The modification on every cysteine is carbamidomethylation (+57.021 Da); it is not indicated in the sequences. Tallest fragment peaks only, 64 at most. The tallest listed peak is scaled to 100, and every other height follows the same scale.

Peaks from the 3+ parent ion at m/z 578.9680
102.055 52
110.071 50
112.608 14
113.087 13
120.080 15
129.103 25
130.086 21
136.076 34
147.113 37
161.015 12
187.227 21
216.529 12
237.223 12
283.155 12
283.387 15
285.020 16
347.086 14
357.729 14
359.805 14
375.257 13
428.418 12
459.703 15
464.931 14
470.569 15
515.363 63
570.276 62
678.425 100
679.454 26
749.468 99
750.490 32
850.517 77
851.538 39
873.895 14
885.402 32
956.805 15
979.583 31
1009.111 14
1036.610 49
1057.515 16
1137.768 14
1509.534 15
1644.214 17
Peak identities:
y1 +K: 147.113
y4 +IRV: 515.363
y5 +Y: 678.425
y6 +A: 749.468
y7 +T: 850.517
b4: 570.276
b7 +EGE: 885.402
y1-H2O: 129.103
y1-NH3: 130.086
imm. E: 102.055
imm. H: 110.071
imm. F: 120.080
imm. Y: 136.076
Proposed peptides: {"[+42.0106]-FRSHEGETAYIRVK": "strong"}
Molecular formula: C77H119N23O23
Theoretical neutral mass: 1733.8849 Da
Protein match: Serine/arginine-rich splicing factor 1 (SRSF1, Q07955)
Residues the ladder does not order: F1-H4, E5-E7, I11-V13

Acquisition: Sample species: Homo sapiens. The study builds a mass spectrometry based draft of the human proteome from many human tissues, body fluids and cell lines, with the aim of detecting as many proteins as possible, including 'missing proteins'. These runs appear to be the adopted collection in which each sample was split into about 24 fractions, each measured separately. The sample was digested using trypsin. Acquired with HCD fragmentation.